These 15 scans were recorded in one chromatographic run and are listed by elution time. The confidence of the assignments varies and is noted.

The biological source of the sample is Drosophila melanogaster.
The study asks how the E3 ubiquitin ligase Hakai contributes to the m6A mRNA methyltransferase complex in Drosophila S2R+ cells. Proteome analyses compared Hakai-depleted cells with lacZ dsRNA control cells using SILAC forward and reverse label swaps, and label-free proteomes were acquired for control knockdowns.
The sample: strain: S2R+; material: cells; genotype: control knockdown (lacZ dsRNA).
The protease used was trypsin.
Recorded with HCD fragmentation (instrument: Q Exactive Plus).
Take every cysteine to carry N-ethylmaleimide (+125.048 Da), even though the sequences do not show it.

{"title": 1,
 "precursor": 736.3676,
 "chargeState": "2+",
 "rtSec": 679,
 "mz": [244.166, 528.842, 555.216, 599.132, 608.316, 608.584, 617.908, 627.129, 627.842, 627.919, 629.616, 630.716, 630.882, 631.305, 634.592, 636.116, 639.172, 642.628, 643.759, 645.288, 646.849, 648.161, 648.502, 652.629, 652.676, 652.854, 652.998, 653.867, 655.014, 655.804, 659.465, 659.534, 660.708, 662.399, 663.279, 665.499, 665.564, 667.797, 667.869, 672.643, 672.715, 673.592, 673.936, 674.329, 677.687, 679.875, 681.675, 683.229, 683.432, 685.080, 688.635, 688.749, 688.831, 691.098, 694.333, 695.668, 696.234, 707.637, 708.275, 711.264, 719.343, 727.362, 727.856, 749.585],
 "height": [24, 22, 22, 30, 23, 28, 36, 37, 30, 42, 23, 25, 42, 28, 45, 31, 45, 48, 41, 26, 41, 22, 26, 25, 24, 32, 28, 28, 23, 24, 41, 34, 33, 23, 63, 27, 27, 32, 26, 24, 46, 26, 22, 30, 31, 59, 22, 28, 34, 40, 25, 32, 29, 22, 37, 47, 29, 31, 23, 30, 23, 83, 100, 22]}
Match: QNSGNANAAGGASKPK
Confidence: weak, 60%
Next best: none close
Precursor neutral mass: 1470.721 Da
Fragment assignments: y2 244.166, b6-NH3 555.216, prec-H2O^2+ 727.362, prec-NH3^2+ 727.856

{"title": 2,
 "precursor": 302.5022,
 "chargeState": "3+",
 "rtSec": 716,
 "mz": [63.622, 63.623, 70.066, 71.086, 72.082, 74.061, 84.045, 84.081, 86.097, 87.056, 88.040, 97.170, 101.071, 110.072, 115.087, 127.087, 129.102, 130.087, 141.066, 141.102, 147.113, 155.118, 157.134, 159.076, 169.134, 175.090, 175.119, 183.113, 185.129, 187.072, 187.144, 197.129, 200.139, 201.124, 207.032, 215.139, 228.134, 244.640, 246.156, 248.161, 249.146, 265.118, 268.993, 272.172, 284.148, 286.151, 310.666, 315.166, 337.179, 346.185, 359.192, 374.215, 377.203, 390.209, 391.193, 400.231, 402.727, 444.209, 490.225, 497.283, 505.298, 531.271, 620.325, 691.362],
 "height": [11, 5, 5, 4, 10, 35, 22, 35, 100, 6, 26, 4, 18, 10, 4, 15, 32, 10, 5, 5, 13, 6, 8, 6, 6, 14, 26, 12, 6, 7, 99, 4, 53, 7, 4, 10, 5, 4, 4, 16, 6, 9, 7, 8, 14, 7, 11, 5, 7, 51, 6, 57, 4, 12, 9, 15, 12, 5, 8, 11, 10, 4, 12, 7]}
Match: TIADKETK
Confidence: very strong, 99%
Next best: none close
PTMs: none
Protein's organism: Drosophila melanogaster
Precursor neutral mass: 904.485 Da
Residues whose order the peaks leave open: none
Fragment assignments: y1 147.113, y1^2+ 74.061, y2 248.161, y3 377.203, y4 505.298, y5 620.325, y5^2+ 310.666, y6 691.362, y6^2+ 346.185, y7^2+ 402.727, b2 215.139, y1-H2O 129.102, y1-NH3 130.087, y3-H2O 359.192, y4-NH3^2+ 244.640, y6-H2O^2+ 337.179, b2-H2O 197.129, a2 187.144, IA-CO internal 157.134, AD-CO internal 159.076, IA internal 185.129, AD internal 187.072, ADK internal 315.166, ADKE internal 444.209, imm E-H2O 84.045, imm K-NH3 84.081, imm L/I 86.097, imm D 88.040

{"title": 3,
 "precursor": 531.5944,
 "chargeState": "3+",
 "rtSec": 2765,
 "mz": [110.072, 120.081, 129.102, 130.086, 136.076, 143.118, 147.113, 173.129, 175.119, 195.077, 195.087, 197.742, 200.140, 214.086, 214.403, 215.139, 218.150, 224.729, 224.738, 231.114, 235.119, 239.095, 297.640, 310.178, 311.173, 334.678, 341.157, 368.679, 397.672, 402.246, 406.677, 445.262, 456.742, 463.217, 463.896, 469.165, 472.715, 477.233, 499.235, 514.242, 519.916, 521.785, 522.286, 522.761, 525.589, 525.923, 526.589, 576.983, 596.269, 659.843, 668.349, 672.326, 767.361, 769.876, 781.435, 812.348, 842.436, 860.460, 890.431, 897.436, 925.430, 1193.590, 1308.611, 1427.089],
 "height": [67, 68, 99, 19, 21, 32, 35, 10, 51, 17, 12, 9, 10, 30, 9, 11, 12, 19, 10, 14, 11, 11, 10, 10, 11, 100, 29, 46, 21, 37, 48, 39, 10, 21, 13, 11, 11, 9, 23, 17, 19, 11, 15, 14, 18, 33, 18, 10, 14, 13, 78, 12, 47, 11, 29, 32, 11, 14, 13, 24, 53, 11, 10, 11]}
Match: GHRENSMIHELNR
Confidence: very strong, 99%
Next best: none close
PTMs: none
Precursor neutral mass: 1591.761 Da
Residues whose order the peaks leave open: G1-H2, R3-N5, H9-E10, L11-N12
Fragment assignments: y1 175.119, y3 402.246, y5 668.349, y5^2+ 334.678, y6 781.435, y7^2+ 456.742, b2 195.087, b5^2+ 297.640, b6^2+ 341.157, b7 812.348, b7^2+ 406.677, b8 925.430, b8^2+ 463.217, b10^2+ 596.269, b7-H2O^2+ 397.672, a8 897.436, prec-H2O^3+ 525.589, prec-NH3^3+ 525.923, imm H 110.072

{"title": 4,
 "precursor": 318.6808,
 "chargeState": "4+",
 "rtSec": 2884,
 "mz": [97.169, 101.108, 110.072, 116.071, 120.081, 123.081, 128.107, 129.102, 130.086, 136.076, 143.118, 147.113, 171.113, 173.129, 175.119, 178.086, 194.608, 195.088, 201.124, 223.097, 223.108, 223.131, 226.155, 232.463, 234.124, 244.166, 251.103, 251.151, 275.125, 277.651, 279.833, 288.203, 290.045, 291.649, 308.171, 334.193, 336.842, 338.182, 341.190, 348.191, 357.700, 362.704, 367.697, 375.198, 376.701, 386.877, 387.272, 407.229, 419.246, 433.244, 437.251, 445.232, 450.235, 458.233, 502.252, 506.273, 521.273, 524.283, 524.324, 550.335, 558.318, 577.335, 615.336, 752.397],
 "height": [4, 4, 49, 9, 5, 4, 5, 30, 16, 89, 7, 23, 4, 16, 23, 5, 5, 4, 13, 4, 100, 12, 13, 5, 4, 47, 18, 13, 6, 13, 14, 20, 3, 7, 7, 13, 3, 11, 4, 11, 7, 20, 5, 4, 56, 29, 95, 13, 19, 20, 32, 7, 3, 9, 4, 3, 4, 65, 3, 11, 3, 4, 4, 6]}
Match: LHHGLHGLYPK
Confidence: very strong, 99%
Next best: none close
PTMs: none
Protein's organism: Drosophila melanogaster
Precursor neutral mass: 1270.694 Da
Residues whose order the peaks leave open: none
Fragment assignments: y1 147.113, y2 244.166, y3 407.229, y5 577.335, y6^2+ 357.700, y9^3+ 341.190, y10^3+ 386.877, b2 251.151, b3^2+ 194.608, b4 445.232, b5 558.318, b6^2+ 348.191, b6^3+ 232.463, b7 752.397, b7^2+ 376.701, b8^2+ 433.244, y1-H2O 129.102, y1-NH3 130.086, y2-H2O 226.155, b7-H2O^2+ 367.697, HGL internal 308.171, imm K 101.108, imm H 110.072, imm Y 136.076

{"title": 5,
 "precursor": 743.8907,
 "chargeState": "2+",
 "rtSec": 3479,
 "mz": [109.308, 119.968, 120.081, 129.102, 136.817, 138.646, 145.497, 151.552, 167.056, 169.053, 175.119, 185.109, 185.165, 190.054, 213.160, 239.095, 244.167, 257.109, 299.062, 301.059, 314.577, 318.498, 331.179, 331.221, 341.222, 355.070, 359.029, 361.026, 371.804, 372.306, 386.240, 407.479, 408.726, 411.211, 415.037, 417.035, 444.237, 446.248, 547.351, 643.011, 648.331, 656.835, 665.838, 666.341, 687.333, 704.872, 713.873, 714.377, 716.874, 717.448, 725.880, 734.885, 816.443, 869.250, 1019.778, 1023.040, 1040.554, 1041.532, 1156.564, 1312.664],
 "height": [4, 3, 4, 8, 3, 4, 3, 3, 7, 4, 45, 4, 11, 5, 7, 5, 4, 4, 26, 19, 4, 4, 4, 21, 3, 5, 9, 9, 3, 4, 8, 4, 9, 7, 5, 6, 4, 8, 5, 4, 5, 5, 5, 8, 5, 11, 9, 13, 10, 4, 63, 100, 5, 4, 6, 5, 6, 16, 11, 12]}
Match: NLLQSDVRDDRR
Confidence: strong, 90%
Next best: none close
PTMs: none
Protein's organism: Drosophila melanogaster
Precursor neutral mass: 1485.767 Da
Residues whose order the peaks leave open: N1-L3, Q4-D6, V7-D9
Fragment assignments: y1 175.119, y2 331.221, y3 446.248, y6 816.443, y6^2+ 408.726, b3 341.222, b9 1041.532, b10 1156.564, b11 1312.664, b11^2+ 656.835, prec-H2O^2+ 734.885

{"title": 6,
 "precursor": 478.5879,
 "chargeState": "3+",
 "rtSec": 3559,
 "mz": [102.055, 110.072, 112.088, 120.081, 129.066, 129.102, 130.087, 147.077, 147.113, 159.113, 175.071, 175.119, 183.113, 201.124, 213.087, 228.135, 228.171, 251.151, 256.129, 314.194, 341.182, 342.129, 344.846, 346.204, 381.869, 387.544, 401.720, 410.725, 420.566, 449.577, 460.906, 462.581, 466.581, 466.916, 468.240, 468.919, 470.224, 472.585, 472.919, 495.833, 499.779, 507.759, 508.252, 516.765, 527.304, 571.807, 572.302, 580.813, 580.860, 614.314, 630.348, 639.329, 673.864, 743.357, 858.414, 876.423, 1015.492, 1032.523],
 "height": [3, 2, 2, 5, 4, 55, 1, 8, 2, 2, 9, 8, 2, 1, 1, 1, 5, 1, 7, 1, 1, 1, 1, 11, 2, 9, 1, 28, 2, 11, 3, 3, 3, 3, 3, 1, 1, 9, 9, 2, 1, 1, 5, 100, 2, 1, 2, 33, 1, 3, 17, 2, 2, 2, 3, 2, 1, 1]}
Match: SSVKPDEFNVRR
Confidence: very strong, 99%
Next best: none close
PTMs: none
Protein's organism: Drosophila melanogaster
Precursor neutral mass: 1432.742 Da
Residues whose order the peaks leave open: F8-R11
Fragment assignments: y1 175.119, y5^2+ 346.204, y6^2+ 410.725, y7^2+ 468.240, y8 1032.523, y8^2+ 516.765, y9^2+ 580.813, y9^3+ 387.544, y10^2+ 630.348, y10^3+ 420.566, y11^2+ 673.864, y11^3+ 449.577, b2 175.071, b6 614.314, b7 743.357, y2-NH3 314.194, y4-NH3 527.304, y6-H2O^2+ 401.720, y8-NH3 1015.492, y8-H2O^2+ 507.759, y8-NH3^2+ 508.252, y9-H2O^2+ 571.807, y9-NH3^2+ 572.302, b3-H2O 256.129, a2 147.077, prec-H2O^3+ 472.585, PD internal 213.087, VK internal 228.171, KPD internal 341.182, PDE internal 342.129, KPDE internal 470.224, imm E 102.055, imm R-NH3 112.088, imm F 120.081, prec-H2O^3+ isotope 472.919

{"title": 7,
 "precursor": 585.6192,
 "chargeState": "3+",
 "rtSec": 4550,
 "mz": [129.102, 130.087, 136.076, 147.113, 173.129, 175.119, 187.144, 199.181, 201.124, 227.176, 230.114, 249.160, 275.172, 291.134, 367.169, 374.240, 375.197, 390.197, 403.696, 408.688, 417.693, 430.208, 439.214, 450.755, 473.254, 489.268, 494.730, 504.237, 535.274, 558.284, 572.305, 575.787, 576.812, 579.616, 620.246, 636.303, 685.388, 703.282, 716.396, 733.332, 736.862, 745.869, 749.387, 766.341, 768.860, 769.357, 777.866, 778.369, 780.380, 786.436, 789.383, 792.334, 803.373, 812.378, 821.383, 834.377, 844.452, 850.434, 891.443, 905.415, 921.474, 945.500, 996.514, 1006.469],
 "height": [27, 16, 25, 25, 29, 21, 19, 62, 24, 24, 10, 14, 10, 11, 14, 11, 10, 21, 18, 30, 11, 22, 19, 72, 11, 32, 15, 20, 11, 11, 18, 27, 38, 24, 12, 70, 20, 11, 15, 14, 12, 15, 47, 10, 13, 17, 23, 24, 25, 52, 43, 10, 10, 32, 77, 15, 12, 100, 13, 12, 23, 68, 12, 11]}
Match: LSNRDM[+15.9949]TATLM[+15.9949]DNLK
Confidence: very strong, 99%
Next best: none close
PTMs: oxidation on M6 and oxidation on M11
Protein's organism: Drosophila melanogaster
Precursor neutral mass: 1753.836 Da
Residues whose order the peaks leave open: N3-M6, N13-L14
Fragment assignments: y1 147.113, y3 374.240, y4 489.268, y5 636.303, y6 749.387, y6^2+ 375.197, y7 850.434, y8 921.474, y13^2+ 777.866, y14^2+ 821.383, b2 201.124, b6 733.332, b6^2+ 367.169, b7 834.377, b7^2+ 417.693, b8 905.415, b9 1006.469, y1-H2O 129.102, y1-NH3 130.087, y5-CH4SO 572.305, y6-CH4SO 685.388, y7-CH4SO 786.436, y13-CH4SO^2+ 745.869, y13-H2O^2+ 768.860, y13-NH3^2+ 769.357, y14-CH4SO^2+ 789.383, y14-H2O^2+ 812.378, b7-H2O^2+ 408.688, b9-H2O^2+ 494.730, a2 173.129, prec-H2O^3+ 579.616, y13^2+ isotope 778.369

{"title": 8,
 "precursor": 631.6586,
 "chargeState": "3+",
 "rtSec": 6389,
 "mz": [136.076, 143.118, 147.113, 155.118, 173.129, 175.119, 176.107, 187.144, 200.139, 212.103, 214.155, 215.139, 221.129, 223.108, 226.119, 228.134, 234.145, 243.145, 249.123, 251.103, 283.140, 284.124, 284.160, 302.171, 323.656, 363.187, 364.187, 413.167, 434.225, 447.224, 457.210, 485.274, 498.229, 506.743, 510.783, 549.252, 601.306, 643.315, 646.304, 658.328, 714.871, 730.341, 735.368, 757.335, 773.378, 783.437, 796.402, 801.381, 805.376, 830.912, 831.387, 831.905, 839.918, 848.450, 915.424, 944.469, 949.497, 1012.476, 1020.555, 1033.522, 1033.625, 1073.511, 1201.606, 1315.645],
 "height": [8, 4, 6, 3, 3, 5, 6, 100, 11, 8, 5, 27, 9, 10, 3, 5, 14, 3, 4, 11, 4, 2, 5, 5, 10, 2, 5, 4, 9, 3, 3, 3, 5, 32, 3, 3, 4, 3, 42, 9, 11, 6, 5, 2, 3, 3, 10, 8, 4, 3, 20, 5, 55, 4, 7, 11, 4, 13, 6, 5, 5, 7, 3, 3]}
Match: TLSYLNKELGQPDAESK
Confidence: very strong, 99%
Next best: none close
PTMs: none
Precursor neutral mass: 1891.954 Da
Residues whose order the peaks leave open: T1-L2, G10-Q11
Fragment assignments: y1 147.113, y2 234.145, y3 363.187, y4 434.225, y5 549.252, y6 646.304, y6^2+ 323.656, y8 831.387, y9 944.469, y10 1073.511, y11 1201.606, y11^2+ 601.306, y12 1315.645, y12^2+ 658.328, y13^2+ 714.871, y14^2+ 796.402, y15^2+ 839.918, b2 215.139, b3 302.171, b8 949.497, y7-NH3 757.335, y15-H2O^2+ 830.912, b3-H2O 284.160, b4-H2O 447.224, a2 187.144, LN-CO internal 200.139, SY-CO internal 223.108, QP internal 226.119, LN internal 228.134, NK internal 243.145, SY internal 251.103, GQP internal 283.140, PDA internal 284.124, LSY internal 364.187, PDAE internal 413.167, LNKE internal 485.274, imm Y 136.076

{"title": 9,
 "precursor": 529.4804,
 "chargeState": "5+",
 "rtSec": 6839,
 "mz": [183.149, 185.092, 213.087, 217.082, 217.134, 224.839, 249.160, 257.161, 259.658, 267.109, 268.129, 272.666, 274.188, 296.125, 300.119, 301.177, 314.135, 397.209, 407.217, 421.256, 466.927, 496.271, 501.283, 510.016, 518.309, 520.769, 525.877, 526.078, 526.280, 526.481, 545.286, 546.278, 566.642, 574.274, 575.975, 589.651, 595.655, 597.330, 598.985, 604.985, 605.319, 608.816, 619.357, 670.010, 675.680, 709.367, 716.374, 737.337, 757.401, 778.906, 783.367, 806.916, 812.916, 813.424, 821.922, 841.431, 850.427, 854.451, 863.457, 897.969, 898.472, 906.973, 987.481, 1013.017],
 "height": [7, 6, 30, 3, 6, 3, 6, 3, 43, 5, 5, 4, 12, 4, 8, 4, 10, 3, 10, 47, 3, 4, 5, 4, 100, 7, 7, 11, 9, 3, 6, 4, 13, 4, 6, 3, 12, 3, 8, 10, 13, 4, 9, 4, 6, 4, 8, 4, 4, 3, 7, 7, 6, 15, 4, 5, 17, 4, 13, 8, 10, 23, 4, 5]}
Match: AVEHHYLHTKPIEGLSPDTPFVR
Confidence: very strong, 99%
Next best: none close
PTMs: none
Protein's organism: Drosophila melanogaster
Precursor neutral mass: 2642.366 Da
Residues whose order the peaks leave open: A1-H5, T9-K10, P11-G14, P17-D18, V22-R23
Fragment assignments: y2 274.188, y3 421.256, y4 518.309, y4^2+ 259.658, y5 619.357, b5 574.274, b6 737.337, b7 850.427, b8 987.481, b10^2+ 608.816, b14^2+ 806.916, b15^2+ 863.457, b15^3+ 575.975, b16^2+ 906.973, b16^3+ 604.985, b18^2+ 1013.017, b18^3+ 675.680, b19^3+ 709.367, y2-NH3 257.161, y4-NH3 501.283, y5-H2O^2+ 301.177, y6-H2O 716.374, y7-H2O 813.424, y7-H2O^2+ 407.217, b15-H2O^2+ 854.451, b16-H2O^2+ 897.969, a5 546.278, prec-H2O^5+ 525.877, prec-NH3^5+ 526.078, SP internal 185.092, PD internal 213.087, DT internal 217.082, EH internal 267.109, PDT-H2O internal 296.125, SPD internal 300.119, PDT internal 314.135, PIEG internal 397.209, prec-NH3^5+ isotope 526.280, prec-NH3^5+ 2nd isotope 526.481, b16^3+ isotope 605.319, b16-H2O^2+ isotope 898.472

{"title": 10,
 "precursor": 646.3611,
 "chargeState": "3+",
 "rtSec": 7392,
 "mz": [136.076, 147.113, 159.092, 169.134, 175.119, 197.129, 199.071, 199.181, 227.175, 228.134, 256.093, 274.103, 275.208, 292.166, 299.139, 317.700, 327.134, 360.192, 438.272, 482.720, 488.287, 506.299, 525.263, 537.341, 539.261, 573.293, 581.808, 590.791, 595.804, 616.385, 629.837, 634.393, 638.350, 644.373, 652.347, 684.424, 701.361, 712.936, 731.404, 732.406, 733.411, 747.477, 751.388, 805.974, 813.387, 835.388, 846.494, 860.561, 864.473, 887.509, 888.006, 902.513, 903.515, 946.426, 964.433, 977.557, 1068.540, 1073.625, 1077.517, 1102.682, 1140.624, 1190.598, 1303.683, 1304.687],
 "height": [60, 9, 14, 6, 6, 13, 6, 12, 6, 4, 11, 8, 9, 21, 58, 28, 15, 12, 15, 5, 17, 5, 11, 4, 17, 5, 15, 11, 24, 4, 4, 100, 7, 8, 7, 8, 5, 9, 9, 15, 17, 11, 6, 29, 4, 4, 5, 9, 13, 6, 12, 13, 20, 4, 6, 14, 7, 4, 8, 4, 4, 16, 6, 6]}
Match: YYWGHKEILIPVYKK
Confidence: very strong, 99%
Next best: none close
PTMs: none
Precursor neutral mass: 1936.061 Da
Residues whose order the peaks leave open: H5-K6
Fragment assignments: y1 147.113, y2 275.208, y3 438.272, y4 537.341, y5 634.393, y5^2+ 317.700, y6 747.477, y7 860.561, y9 1102.682, y11^2+ 684.424, y12^2+ 712.936, y13^2+ 805.974, y14^2+ 887.509, b2 327.134, b6 835.388, b7 964.433, b7^2+ 482.720, b8 1077.517, b8^2+ 539.261, b9 1190.598, b9^2+ 595.804, b10 1303.683, b10^2+ 652.347, b7-H2O 946.426, a2 299.139, PV-CO internal 169.134, PV internal 197.129, IL-CO internal 199.181, IL internal 227.175, YK internal 292.166, PVY internal 360.192, PVYK internal 488.287, imm Y 136.076, imm W 159.092, y14^2+ isotope 888.006, b10 isotope 1304.687

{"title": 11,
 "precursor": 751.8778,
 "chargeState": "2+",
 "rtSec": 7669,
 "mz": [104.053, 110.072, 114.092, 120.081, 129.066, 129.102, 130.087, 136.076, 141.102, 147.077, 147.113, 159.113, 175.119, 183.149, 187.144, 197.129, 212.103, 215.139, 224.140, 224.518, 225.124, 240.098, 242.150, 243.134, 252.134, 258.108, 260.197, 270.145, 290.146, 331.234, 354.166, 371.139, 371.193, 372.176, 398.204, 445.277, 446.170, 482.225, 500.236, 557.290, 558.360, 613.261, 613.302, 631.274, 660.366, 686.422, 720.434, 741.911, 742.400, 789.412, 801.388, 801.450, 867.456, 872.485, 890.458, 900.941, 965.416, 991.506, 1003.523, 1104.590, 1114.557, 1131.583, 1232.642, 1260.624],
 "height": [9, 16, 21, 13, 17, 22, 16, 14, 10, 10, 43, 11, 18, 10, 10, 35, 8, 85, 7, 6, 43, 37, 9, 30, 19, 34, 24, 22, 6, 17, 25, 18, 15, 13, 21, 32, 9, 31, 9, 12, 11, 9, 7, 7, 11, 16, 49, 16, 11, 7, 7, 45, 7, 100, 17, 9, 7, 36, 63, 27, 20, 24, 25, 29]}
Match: EIEQMADQINAIK
Confidence: very strong, 99%
Next best: none close
PTMs: none
Precursor neutral mass: 1501.741 Da
Residues whose order the peaks leave open: E1-I2
Fragment assignments: y1 147.113, y2 260.197, y3 331.234, y4 445.277, y5 558.360, y6 686.422, y7 801.450, y8 872.485, y9 1003.523, y10 1131.583, y11 1260.624, b2 243.134, b3 372.176, b4 500.236, b5 631.274, y1-H2O 129.102, y1-NH3 130.087, y10-NH3 1114.557, y10-H2O^2+ 557.290, b2-H2O 225.124, b3-H2O 354.166, b4-H2O 482.225, b5-H2O 613.261, a2 215.139, EQ-H2O internal 240.098, QI internal 242.150, EQ internal 258.108, IEQ internal 371.193, QMAD internal 446.170, imm M 104.053

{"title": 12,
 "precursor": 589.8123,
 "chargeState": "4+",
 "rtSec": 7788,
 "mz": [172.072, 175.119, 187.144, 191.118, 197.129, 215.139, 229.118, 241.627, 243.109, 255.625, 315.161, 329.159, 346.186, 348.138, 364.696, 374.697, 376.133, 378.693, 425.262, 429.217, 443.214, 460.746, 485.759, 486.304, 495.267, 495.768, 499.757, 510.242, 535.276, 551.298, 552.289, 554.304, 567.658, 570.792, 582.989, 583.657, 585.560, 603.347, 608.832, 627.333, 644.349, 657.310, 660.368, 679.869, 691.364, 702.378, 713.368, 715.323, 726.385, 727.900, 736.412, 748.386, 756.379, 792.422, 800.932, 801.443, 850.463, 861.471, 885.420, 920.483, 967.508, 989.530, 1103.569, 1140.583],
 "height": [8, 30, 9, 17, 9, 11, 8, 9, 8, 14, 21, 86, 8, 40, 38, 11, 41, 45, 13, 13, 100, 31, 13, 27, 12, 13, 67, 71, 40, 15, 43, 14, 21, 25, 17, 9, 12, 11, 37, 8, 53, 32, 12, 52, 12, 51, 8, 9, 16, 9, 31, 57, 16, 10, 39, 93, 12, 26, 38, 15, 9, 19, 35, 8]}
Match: TRDHFVELAAINGALGHEHIR
Confidence: very strong, 99%
Next best: none close
PTMs: none
Protein's organism: Drosophila melanogaster
Precursor neutral mass: 2355.220 Da
Residues whose order the peaks leave open: T1-H4, G13-A14, H19-I20
Fragment assignments: y1 175.119, y3 425.262, y4 554.304, y5 691.364, y5^2+ 346.186, y6 748.386, y6^2+ 374.697, y7 861.471, y9 989.530, y9^2+ 495.267, y10 1103.569, y10^2+ 552.289, y11^2+ 608.832, y12^2+ 644.349, y13^2+ 679.869, y14^2+ 736.412, y15^2+ 800.932, y16^2+ 850.463, b4 510.242, b4^2+ 255.625, b5 657.310, b5^2+ 329.159, b6 756.379, b6^2+ 378.693, b7 885.420, b7^2+ 443.214, b8^2+ 499.757, b9^2+ 535.276, b10 1140.583, b10^2+ 570.792, b11^2+ 627.333, y14-NH3^2+ 727.900, y15-NH3^2+ 792.422, prec-NH3^4+ 585.560, NG internal 172.072, VE internal 229.118, NGA internal 243.109, y9^2+ isotope 495.768

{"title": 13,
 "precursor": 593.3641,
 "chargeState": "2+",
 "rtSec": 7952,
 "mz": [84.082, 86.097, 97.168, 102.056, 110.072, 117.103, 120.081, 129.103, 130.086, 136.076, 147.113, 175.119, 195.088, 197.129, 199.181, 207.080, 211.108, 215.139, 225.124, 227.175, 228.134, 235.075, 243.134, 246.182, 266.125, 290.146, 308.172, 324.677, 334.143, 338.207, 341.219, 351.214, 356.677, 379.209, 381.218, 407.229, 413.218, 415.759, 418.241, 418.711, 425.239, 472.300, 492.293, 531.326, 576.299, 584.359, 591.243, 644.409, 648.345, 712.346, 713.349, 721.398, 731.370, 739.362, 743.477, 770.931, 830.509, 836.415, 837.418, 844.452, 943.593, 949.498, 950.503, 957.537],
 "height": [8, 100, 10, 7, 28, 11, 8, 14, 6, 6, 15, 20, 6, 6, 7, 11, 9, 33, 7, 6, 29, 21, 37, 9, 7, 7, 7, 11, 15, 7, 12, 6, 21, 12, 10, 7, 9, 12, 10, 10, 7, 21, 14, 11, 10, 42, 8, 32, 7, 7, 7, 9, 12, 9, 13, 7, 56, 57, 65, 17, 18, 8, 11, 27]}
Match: ELISVLIKDR
Confidence: very strong, 99%
Next best: none close
PTMs: none
Protein's organism: Drosophila melanogaster
Precursor neutral mass: 1184.714 Da
Residues whose order the peaks leave open: E1-L2
Fragment assignments: y1 175.119, y2 290.146, y3 418.241, y4 531.326, y5 644.409, y6 743.477, y7 830.509, y7^2+ 415.759, y8 943.593, y8^2+ 472.300, b2 243.134, b2-H2O 225.124, b3-H2O 338.207, b4-H2O 425.239, a1 102.056, a2 215.139, prec-H2O^2+ 584.359, LI-CO internal 199.181, LI internal 227.175, imm K-NH3 84.082, imm L/I 86.097
Likely also present: VQLLELANER, 2+, precursor 592.84. Ions: b2 228.134, b3 341.219, y6 731.370, y7 844.452, y8 957.537

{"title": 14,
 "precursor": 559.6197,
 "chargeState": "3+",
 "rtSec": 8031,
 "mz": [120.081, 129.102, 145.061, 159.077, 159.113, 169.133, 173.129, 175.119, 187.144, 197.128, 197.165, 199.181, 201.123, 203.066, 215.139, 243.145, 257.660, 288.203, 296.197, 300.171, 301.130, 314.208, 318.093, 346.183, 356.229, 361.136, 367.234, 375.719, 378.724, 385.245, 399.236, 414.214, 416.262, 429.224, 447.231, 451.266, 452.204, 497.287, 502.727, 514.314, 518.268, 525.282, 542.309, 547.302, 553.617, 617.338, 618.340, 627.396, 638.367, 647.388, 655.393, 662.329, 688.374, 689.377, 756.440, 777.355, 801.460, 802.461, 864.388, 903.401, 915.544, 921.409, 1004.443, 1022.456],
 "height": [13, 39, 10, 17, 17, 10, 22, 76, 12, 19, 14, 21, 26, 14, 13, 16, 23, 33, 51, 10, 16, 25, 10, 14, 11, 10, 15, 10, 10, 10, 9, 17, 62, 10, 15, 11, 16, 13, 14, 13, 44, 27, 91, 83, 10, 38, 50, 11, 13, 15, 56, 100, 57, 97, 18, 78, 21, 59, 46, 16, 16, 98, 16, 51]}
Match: KNWILTGSDDMQIR
Confidence: very strong, 99%
Next best: none close
PTMs: none
Protein's organism: Drosophila melanogaster
Precursor neutral mass: 1675.837 Da
Residues whose order the peaks leave open: K1-N2
Fragment assignments: y1 175.119, y2 288.203, y3 416.262, y4 547.302, y5 662.329, y6 777.355, y7 864.388, y8 921.409, y9 1022.456, b2 243.145, b3 429.224, b4 542.309, b5 655.393, b6 756.440, b6^2+ 378.724, y3-NH3 399.236, y8-H2O 903.401, y8-H2O^2+ 452.204, y9-H2O 1004.443, y9-H2O^2+ 502.727, b4-NH3 525.282, b5-NH3 638.367, a4 514.314, a5 627.396, prec-H2O^3+ 553.617, GS internal 145.061, TG internal 159.077, LT-CO internal 187.144, LT-H2O internal 197.128, SD internal 203.066, LT internal 215.139, WI internal 300.171, NW internal 301.130, SDD internal 318.093, TGSD internal 361.136, ILTG internal 385.245, NWI internal 414.214

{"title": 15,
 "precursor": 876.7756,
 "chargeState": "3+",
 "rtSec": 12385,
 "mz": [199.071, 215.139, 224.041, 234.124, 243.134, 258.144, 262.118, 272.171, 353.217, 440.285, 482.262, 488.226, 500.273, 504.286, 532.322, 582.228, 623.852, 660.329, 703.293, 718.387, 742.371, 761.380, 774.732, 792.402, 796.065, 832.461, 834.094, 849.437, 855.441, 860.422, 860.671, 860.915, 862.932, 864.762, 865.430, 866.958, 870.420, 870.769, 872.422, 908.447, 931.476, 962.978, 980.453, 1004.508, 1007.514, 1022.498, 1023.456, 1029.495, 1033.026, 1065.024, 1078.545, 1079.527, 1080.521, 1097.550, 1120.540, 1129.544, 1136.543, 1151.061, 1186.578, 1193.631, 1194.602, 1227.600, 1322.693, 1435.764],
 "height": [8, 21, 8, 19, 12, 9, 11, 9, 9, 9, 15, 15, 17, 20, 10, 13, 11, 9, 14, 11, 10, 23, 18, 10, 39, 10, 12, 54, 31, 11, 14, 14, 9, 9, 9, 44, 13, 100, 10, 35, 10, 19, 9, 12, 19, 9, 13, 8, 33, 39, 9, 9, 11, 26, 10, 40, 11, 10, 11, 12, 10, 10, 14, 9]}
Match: ELKEGFAEYAEDVVRQM[+15.9949]LPM[+15.9949]LK
Confidence: strong, 90%
Next best: none close
PTMs: oxidation on M17 and oxidation on M20
Protein's organism: Drosophila melanogaster
Precursor neutral mass: 2627.305 Da
Residues whose order the peaks leave open: E1-L2, G5-F6, A7-E8, Y9-D12, V13-L18, P19-K22
Fragment assignments: y4 504.286, y10^2+ 623.852, y14^2+ 862.932, y16^2+ 962.978, y18^2+ 1065.024, y19^2+ 1129.544, y20^3+ 796.065, b2 243.134, b4 500.273, y4-CH4SO 440.285, y18-CH4SO^2+ 1033.026, y19-CH4SO^2+ 1097.550, b3-H2O 353.217, b4-H2O 482.262, b10-H2O 1120.540, b15-NH3^2+ 860.422, a2 215.139, prec-CH4SO^3+ 855.441, prec-H2O^3+ 870.769